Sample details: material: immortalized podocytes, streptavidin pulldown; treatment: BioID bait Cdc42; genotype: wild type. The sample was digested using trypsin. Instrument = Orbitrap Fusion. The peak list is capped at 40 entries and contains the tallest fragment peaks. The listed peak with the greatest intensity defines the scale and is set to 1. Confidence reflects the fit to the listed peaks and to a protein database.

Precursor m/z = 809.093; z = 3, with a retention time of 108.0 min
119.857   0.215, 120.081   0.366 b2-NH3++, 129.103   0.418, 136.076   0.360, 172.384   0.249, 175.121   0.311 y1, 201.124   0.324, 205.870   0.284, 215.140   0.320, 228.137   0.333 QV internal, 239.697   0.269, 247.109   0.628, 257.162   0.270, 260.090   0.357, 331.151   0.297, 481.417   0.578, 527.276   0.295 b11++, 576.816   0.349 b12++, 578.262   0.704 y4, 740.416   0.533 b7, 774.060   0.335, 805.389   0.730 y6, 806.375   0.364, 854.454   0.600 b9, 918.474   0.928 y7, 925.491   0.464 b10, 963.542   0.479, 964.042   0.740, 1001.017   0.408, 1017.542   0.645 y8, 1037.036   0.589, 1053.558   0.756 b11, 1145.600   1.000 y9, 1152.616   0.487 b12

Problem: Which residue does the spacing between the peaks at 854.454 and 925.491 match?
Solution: Gap: 71.037 | Match: alanine (A) | Residue mass: 71.037

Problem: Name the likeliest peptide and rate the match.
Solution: RVAAQVDGGAQVQQVLNIEC[+58.0055]LR (prob. 99%)

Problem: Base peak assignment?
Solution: For m/z 1145.600, the assignment is y9: the last 9 residues (QVLNIECLR), charge 1+.

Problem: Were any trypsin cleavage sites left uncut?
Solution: 1 in total, after R1.

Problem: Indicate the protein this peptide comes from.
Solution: AP-2 complex subunit alpha-1 (AP2A1, O95782), residues 811 to 832.

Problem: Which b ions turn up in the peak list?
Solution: b7, b9, b10, b11 and b12.